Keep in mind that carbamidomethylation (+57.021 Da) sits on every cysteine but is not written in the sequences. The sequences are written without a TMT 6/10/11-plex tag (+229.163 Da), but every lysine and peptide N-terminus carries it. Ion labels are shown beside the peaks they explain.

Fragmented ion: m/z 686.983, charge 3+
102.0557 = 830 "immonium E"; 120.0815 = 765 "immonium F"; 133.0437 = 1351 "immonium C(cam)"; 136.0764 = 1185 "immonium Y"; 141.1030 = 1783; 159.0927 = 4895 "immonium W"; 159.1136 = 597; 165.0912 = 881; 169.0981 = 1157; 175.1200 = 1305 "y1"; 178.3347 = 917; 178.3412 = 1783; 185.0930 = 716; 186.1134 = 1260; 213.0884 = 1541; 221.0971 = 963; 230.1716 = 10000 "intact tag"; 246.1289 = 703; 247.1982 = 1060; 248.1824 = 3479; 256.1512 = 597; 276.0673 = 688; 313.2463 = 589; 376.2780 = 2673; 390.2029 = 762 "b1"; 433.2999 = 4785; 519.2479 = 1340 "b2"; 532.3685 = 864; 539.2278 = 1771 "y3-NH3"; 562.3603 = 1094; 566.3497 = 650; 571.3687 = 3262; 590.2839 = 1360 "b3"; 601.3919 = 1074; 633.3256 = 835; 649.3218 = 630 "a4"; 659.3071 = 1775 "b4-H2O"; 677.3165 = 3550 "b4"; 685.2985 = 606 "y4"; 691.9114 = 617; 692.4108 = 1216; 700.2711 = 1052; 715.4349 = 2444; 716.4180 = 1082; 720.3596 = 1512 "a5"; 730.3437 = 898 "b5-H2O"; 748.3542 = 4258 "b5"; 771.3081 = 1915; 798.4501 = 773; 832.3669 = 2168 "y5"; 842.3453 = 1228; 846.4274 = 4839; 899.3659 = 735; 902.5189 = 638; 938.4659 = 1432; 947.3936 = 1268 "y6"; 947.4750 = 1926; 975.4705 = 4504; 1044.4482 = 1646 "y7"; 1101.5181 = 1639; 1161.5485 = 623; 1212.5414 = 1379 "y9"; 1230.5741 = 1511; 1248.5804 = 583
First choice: CEASAVPAPDFEW[Dioxidation]YR (85%)
Calculated monoisotopic mass: 2057.9356 Da

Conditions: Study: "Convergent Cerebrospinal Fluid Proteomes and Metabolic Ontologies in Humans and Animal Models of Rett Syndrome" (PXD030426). The study's record names Homo sapiens and Rattus norvegicus. Proteolysis was carried out with trypsin. Data were collected with HCD fragmentation on Orbitrap Fusion Lumos.